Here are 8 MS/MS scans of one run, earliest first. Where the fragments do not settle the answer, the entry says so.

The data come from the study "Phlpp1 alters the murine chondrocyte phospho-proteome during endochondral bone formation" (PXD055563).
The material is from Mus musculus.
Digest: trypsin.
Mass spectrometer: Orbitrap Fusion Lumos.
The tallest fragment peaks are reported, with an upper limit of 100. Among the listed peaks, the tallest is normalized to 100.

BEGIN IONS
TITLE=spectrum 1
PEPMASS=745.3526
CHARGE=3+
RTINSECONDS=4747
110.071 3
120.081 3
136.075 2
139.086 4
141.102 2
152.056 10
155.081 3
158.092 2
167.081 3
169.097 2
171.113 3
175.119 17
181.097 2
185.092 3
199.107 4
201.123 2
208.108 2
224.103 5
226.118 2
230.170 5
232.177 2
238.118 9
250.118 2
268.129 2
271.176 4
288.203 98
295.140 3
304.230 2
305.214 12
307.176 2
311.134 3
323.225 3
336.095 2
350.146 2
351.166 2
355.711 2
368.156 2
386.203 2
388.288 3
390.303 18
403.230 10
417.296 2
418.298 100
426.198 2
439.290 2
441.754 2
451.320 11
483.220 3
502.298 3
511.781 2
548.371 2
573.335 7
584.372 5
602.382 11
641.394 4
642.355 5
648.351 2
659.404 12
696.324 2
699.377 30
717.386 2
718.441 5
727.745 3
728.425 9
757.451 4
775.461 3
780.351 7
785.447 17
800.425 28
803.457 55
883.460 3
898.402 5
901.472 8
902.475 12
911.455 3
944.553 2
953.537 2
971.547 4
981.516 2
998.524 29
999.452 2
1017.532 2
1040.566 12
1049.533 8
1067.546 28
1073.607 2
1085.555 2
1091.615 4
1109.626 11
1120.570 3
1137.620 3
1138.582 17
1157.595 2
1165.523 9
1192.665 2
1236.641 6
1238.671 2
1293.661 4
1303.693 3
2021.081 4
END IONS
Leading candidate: [TMTpro]-LPSGSGPAS[Phospho]PTTGS[Phospho]AVDIR 95%
Protein: AHNAK nucleoprotein (Ahnak, E9Q616); Position in protein: 209-227; Protein's organism: Mus musculus; Observed mass: 2233.036 Da
Peak identities: 418.298 is b1, 288.203 is y2, 803.457 is b6, 699.377 is y7-H3PO4, 998.524 is y10-H3PO4, 800.425 is y8-H3PO4, 390.303 is a1, 785.447 is b6-H2O, 175.119 is y1, 659.404 is b4, 305.214 is cleaved tag, 1040.566 is b9-H3PO4, 602.382 is b3, 403.230 is y3, 1165.523 is y11-H3PO4, 728.425 is b5-H2O, 901.472 is y9-H3PO4, 573.335 is y5, 642.355 is y6-H3PO4, 584.372 is b3-H2O, 898.402 is y8, 971.547 is b8, 641.394 is b4-H2O, 199.107 is internal-PT, 271.176 is y2-NH3, 167.081 is internal-PS-H2O, 775.461 is a6, 1137.620 is b10-H3PO4, 185.092 is internal-PS, 483.220 is internal-PSGSGP, 502.298 is y4, 171.113 is internal-AV, 155.081 is internal-GP, 999.452 is y9, 141.102 is internal-PA-CO, 158.092 is y1-NH3, 953.537 is b8-H2O, 226.118 is internal-GPA, 1238.671 is b11-H3PO4, 386.203 is y3-NH3, 181.097 is internal-PT-H2O, 169.097 is internal-PA, 336.095 is internal-PAS[Phospho]

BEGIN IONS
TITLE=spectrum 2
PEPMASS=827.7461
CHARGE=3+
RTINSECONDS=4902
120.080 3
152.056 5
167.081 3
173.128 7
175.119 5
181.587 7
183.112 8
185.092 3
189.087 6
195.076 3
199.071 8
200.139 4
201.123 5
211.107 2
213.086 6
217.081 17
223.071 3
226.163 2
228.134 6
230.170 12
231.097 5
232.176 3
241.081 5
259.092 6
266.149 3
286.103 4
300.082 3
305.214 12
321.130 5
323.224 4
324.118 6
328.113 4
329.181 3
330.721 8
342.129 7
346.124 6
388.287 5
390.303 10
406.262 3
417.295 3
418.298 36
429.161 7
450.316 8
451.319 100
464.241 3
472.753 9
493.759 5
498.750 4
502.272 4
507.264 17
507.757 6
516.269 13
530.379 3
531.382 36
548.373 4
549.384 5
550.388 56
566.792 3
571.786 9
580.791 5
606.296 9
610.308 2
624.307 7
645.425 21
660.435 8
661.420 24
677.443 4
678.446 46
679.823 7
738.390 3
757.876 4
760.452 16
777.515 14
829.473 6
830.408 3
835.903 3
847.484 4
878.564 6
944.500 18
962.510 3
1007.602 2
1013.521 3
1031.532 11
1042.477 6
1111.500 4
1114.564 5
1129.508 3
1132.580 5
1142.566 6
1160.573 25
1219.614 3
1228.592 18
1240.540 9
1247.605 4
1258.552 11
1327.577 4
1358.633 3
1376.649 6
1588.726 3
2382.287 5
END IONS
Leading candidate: [TMTpro]-IINDS[Phospho]DSESEETVQVK[TMTpro] 90%; alternatively [TMTpro]-IINDSDS[Phospho]ESEETVQVK[TMTpro] 5%
Protein: Replication factor C subunit 1 (Rfc1, G3UWX1); Position in protein: 64-79; Protein's organism: Mus musculus; Observed mass: 2480.216 Da
Peak identities (first sequence): 451.319 is y1, 550.388 is y2, 678.446 is y3, 418.298 is b1, 531.382 is b2, 1160.573 is b8-H3PO4, 661.420 is y3-NH3, 645.425 is b3, 944.500 is b6-H3PO4, 217.081 is internal-SE, 760.452 is b4, 777.515 is y4, 305.214 is cleaved tag, 1031.532 is b7-H3PO4, 1258.552 is b8, 390.303 is a1, 1240.540 is b8-H2O, 199.071 is internal-SE-H2O, 183.112 is internal-TV-H2O, 660.435 is y3-H2O, 173.128 is internal-TV-CO, 213.086 is internal-ET-H2O, 189.087 is internal-SE-CO, 878.564 is y5, 829.473 is b5-H3PO4, 228.134 is internal-IN, 259.092 is internal-EE, 1042.477 is b6, 1376.649 is b10-H3PO4, 346.124 is internal-ESE, 241.081 is internal-EE-H2O, 201.123 is internal-TV, 231.097 is internal-ET, 1247.605 is b9-H3PO4, 1327.577 is b9-H2O, 328.113 is internal-ESE-H2O, 200.139 is internal-IN-CO, 1111.500 is b7-H2O, 1129.508 is b7, 329.181 is internal-TVQ, 1007.602 is y6, 226.163 is y1++

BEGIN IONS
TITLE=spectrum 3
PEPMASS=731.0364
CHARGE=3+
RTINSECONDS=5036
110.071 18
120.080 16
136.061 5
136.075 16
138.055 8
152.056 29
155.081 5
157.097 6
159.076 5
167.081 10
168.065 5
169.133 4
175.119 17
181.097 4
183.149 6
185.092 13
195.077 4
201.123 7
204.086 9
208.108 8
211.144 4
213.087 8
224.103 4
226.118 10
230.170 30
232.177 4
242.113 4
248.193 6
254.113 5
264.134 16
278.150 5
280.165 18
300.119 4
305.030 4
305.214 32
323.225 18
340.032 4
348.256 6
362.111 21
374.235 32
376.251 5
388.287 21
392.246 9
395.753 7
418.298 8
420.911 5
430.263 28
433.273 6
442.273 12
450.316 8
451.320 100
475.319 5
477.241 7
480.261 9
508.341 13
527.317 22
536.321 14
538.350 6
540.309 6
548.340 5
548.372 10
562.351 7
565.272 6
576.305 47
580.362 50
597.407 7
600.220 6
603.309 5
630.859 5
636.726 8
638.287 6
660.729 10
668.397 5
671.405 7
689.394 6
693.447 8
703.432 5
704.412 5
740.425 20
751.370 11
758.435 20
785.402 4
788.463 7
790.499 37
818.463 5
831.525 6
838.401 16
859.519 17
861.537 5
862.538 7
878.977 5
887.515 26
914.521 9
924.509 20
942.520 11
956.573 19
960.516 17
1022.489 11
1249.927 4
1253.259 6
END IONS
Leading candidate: [TMTpro]-S[Phospho]PSLSPSPPS[Phospho]PIEK[TMTpro] 75%; alternatively [TMTpro]-SPS[Phospho]LSPSPPS[Phospho]PIEK[TMTpro] 20%; alternatively [TMTpro]-SPSLS[Phospho]PSPPS[Phospho]PIEK[TMTpro] 5%
Protein: Microtubule-associated protein 1B (Map1b, P14873); Position in protein: 1251-1264; Protein's organism: Mus musculus; Observed mass: 2190.087 Da
Peak identities (first sequence): 451.320 is y1, 580.362 is y2, 576.305 is y7++, 790.499 is y4, 305.214 is cleaved tag, 430.263 is y5-H3PO4++, 527.317 is y7-H3PO4++, 362.111 is internal-PPS[Phospho], 758.435 is b5-H3PO4, 956.573 is y6-H3PO4, 859.519 is y5-H3PO4, 838.401 is b5-H2O, 1022.489 is b7-H2O, 942.520 is b7-H3PO4, 751.370 is b4-H2O, 693.447 is y3, 395.753 is y4++, 562.351 is y2-H2O, 671.405 is b4-H3PO4, 638.287 is b3-H2O

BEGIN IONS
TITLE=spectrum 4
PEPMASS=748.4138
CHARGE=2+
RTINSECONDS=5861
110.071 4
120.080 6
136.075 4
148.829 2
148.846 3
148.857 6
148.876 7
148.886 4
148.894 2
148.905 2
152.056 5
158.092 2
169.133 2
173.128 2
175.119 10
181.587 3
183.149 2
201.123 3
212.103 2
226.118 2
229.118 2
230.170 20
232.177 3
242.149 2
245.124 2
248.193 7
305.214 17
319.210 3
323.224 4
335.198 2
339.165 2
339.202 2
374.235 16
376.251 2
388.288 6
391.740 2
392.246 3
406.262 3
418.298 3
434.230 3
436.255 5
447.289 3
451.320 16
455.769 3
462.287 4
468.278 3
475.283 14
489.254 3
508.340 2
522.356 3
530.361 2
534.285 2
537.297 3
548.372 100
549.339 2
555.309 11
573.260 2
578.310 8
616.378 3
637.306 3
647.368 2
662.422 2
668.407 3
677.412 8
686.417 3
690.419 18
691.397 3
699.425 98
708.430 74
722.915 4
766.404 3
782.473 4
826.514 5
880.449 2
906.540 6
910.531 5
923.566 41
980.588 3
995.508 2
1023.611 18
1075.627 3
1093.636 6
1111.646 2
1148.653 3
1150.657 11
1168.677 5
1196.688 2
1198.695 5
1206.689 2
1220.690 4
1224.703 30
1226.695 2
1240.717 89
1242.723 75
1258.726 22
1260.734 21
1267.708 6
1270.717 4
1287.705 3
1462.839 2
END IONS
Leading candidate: [TMTpro]-ST[Phospho]PPLQLLSR 75%; alternatively [TMTpro]-S[Phospho]TPPLQLLSR 25%
Protein: Rho guanine nucleotide exchange factor 26 (Arhgef26, D3YYY8); Position in protein: 22-31; Protein's organism: Mus musculus; Observed mass: 1494.813 Da
Peak identities (first sequence): 699.425 is precursor-H3PO4++, 923.566 is y8, 1023.611 is b7-H3PO4, 305.214 is cleaved tag, 475.283 is b2-H3PO4, 175.119 is y1, 906.540 is y8-NH3, 826.514 is y7, 436.255 is internal-PPLQ, 910.531 is b6-H3PO4, 782.473 is b5-H3PO4, 462.287 is y8++, 616.378 is y5, 392.246 is b1, 549.339 is internal-PPLQL, 880.449 is b5, 339.202 is internal-PLQ, 158.092 is y1-NH3, 245.124 is y2-NH3, 662.422 is internal-PPLQLL, 573.260 is b2

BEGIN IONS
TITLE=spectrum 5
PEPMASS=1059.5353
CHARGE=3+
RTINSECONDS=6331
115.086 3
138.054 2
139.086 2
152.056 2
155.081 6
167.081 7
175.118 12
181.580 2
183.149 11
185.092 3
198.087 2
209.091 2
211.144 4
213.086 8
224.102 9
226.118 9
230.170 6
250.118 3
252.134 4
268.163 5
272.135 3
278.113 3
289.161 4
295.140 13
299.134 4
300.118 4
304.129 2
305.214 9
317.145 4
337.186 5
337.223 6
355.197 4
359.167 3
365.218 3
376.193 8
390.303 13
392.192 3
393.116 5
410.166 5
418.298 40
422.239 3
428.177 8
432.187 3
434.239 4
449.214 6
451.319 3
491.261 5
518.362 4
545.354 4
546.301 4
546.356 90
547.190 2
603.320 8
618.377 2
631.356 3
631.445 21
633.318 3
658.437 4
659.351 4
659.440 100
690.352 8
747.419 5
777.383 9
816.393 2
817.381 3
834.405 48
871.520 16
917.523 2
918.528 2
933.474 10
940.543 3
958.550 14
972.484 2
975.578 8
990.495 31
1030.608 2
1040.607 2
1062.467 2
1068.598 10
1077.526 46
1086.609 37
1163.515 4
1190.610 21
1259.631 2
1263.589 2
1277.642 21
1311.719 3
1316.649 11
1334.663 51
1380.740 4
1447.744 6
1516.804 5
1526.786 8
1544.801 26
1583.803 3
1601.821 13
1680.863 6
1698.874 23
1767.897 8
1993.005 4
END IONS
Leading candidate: [TMTpro]-IQIPDSQPQS[Phospho]PGPLGSLSGVGSSGGLSNR 99%
Protein: WD repeat-containing protein 81 (Wdr81, Q5ND34); Position in protein: 1561-1589; Protein's organism: Mus musculus; Observed mass: 3175.584 Da
Peak identities: 659.440 is b3, 546.356 is b2, 1334.663 is y15, 834.405 is y9, 1077.526 is y12, 418.298 is b1, 1086.609 is b7, 990.495 is y11, 1544.801 is y17, 1698.874 is y19, 631.445 is a3, 1190.610 is y13, 1277.642 is y14, 871.520 is b5, 958.550 is b6, 1601.821 is y18, 390.303 is a1, 175.118 is y1, 183.149 is internal-IP-CO, 1316.649 is y15-H2O, 933.474 is y10, 1068.598 is b7-H2O, 305.214 is cleaved tag, 777.383 is y8, 226.118 is internal-QP, 428.177 is internal-PDSQ, 690.352 is y7, 603.320 is y6, 1526.786 is y17-H2O, 213.086 is internal-PD, 1767.897 is y20-H3PO4, 376.193 is y3, 1680.863 is y19-H2O, 155.081 is internal-PG, 1447.744 is y16, 393.116 is internal-PQS[Phospho], 268.163 is internal-GPL, 1380.740 is b10-H3PO4, 1993.005 is y22-H3PO4, 289.161 is y2, 546.301 is y5, 211.144 is internal-IP, 252.134 is internal-PGP, 355.197 is internal-PLGS, 300.118 is internal-PDS, 518.362 is a2, 817.381 is y9-NH3, 272.135 is y2-NH3, 1583.803 is y18-H2O, 940.543 is b6-H2O, 365.218 is internal-PGPL, 422.239 is internal-PGPLG, 359.167 is y3-NH3, 1311.719 is b9, 185.092 is internal-PD-CO, 816.393 is y9-H2O, 547.190 is internal-PQS[Phospho]PG, 1259.631 is y14-H2O, 972.484 is y11-H2O

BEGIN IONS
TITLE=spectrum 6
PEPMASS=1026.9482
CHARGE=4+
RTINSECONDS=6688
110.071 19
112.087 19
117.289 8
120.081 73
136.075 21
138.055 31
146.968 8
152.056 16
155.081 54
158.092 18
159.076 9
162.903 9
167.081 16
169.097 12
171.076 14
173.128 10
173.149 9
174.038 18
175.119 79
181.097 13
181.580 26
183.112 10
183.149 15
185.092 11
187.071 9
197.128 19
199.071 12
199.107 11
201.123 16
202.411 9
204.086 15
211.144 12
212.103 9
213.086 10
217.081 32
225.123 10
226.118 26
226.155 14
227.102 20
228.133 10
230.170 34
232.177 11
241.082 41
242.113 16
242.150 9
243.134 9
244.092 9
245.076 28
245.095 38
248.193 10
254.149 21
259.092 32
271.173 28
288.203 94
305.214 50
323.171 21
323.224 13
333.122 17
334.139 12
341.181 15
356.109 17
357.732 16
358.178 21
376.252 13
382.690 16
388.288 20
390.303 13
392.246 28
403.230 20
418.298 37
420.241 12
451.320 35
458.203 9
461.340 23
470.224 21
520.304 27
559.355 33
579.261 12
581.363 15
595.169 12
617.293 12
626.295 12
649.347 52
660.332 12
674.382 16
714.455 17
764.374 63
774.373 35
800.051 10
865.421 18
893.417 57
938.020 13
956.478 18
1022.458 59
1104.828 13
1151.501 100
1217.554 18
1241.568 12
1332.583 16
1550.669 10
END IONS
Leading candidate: [TMTpro]-SQEDEEEISTSPGVSEFVSDAFDTC[Carbamidomethyl]S[Phospho]LNQEDLR 95%
Protein: Synapse-associated protein 1 (Syap1, Q9D5V6); Position in protein: 273-305; Protein's organism: Mus musculus; Observed mass: 4103.764 Da
Peak identities: 1151.501 is b7, 288.203 is y2, 175.119 is y1, 120.081 is imm(F), 764.374 is b4, 1022.458 is b6, 893.417 is b5, 649.347 is b3, 305.214 is cleaved tag, 774.373 is y6, 271.173 is y2-NH3, 392.246 is b1, 520.304 is b2, 470.224 is internal-PGVSE, 254.149 is internal-PGV, 403.230 is y3, 112.087 is imm(R-NH3), 158.092 is y1-NH3, 1217.554 is y10-H3PO4, 865.421 is a5, 956.478 is y8-H3PO4, 242.113 is internal-SPG, 1332.583 is y11-H3PO4, 341.181 is internal-SPGV, 617.293 is internal-PGVSEF, 334.139 is internal-DAF, 660.332 is y5

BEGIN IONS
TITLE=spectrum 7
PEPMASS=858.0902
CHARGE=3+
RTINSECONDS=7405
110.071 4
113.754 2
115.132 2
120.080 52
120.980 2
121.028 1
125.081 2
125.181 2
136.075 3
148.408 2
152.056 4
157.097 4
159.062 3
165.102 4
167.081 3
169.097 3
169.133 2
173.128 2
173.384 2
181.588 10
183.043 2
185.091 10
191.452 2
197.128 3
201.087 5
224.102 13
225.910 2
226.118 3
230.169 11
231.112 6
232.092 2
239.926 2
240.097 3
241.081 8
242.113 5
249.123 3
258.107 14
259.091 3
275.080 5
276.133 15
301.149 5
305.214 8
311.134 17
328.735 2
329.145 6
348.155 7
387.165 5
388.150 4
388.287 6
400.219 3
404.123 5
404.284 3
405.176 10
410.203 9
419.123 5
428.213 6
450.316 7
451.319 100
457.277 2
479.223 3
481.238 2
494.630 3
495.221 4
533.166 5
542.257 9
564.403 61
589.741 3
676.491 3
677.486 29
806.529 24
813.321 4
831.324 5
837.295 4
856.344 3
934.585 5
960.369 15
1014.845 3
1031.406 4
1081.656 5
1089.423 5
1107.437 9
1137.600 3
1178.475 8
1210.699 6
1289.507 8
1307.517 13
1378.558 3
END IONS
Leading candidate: [Acetyl]-AAPSGSVNC[Carbamidomethyl]EEFAEFQELLK[TMTpro] 90%
Protein: Protein MIX23 (Mix23, Q8R3Q6); Position in protein: 2-21; Protein's organism: Mus musculus; Observed mass: 2571.249 Da
Peak identities: 451.319 is y1, 564.403 is y2, 120.080 is imm(F), 677.486 is y3, 806.529 is y4, 276.133 is internal-FQ, 258.107 is internal-QE, 224.102 is internal-PSG-H2O, 405.176 is internal-EFQ, 185.091 is b2, 542.257 is internal-PSGSVN, 305.214 is cleaved tag, 241.081 is internal-EE-H2O, 348.155 is internal-EFA, 428.213 is internal-PSGSV, 329.145 is internal-PSGS, 1210.699 is y7, 419.123 is internal-C[Carbamidomethyl]EE, 301.149 is internal-SVN, 934.585 is y5, 1081.656 is y6, 404.123 is internal-NC[Carbamidomethyl]E, 242.113 is internal-PSG, 533.166 is internal-NC[Carbamidomethyl]EE, 387.165 is internal-EFQ-H2O, 275.080 is internal-NC[Carbamidomethyl], 201.087 is internal-AE, 157.097 is a2, 495.221 is b6-H2O, 259.091 is internal-EE, 240.097 is internal-QE-H2O, 167.081 is b2-H2O, 169.097 is internal-AP, 232.092 is internal-SGS

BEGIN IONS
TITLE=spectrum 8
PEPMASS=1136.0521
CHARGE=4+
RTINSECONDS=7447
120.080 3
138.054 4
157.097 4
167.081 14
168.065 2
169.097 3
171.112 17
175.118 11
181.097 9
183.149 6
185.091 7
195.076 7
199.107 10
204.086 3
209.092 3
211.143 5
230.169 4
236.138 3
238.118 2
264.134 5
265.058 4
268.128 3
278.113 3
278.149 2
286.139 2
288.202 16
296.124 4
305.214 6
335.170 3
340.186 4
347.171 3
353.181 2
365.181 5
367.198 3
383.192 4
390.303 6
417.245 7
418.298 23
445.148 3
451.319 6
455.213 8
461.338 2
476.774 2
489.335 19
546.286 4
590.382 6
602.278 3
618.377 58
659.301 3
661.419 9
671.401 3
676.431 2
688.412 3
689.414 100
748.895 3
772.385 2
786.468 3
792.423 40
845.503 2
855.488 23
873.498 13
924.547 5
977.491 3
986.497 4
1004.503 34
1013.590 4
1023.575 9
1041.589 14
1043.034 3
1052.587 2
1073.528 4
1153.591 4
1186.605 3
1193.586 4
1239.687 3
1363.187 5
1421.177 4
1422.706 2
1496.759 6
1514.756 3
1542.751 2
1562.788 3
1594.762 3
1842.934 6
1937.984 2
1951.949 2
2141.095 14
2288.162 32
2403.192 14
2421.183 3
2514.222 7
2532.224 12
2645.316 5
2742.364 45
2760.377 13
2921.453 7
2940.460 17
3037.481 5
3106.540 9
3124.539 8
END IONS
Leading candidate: [TMTpro]-LAEAPSPAPTPS[Phospho]PTPLEDFGLQTSASPGRLS[Phospho]PDFVEELR 70%; alternatively [TMTpro]-LAEAPSPAPT[Phospho]PSPTPLEDFGLQTSASPGRLS[Phospho]PDFVEELR 15%; alternatively [TMTpro]-LAEAPSPAPTPSPT[Phospho]PLEDFGLQTSASPGRLS[Phospho]PDFVEELR 10%
Observed mass: 4540.179 Da
Peak identities (first sequence): 689.414 is b4, 618.377 is b3, 2742.364 is y25-H3PO4, 792.423 is y6, 1004.503 is y8, 2288.162 is y21-H3PO4, 418.298 is b1, 855.488 is b6-H2O, 489.335 is b2, 2940.460 is y27-H3PO4, 171.112 is internal-GL, 288.202 is y2, 2141.095 is y20-H3PO4, 2403.192 is y22-H3PO4, 1041.589 is b8, 167.081 is internal-PS-H2O, 873.498 is b6, 2532.224 is y23-H3PO4, 175.118 is y1, 199.107 is internal-PT, 1023.575 is b8-H2O, 661.419 is a4, 181.097 is internal-PT-H2O, 455.213 is internal-PLED, 417.245 is y3, 185.091 is internal-PS, 1842.934 is y17-H3PO4, 390.303 is a1, 590.382 is a3, 305.214 is cleaved tag, 183.149 is internal-PL-CO, 2645.316 is y24-H3PO4, 211.143 is internal-PL, 340.186 is internal-PLE, 265.058 is internal-PS[Phospho], 986.497 is y8-H2O, 1013.590 is a8, 546.286 is y4, 1073.528 is y9-H3PO4, 157.097 is internal-PS-CO, 1594.762 is y13, 671.401 is b4-H2O, 1186.605 is y10-H3PO4, 786.468 is b5, 120.080 is imm(F), 367.198 is internal-PAPT, 659.301 is internal-PLEDFG, 169.097 is internal-AP, 1239.687 is b10, 602.278 is internal-PLEDF, 748.895 is y13-H3PO4++, 845.503 is a6, 353.181 is internal-APSP, 461.338 is a2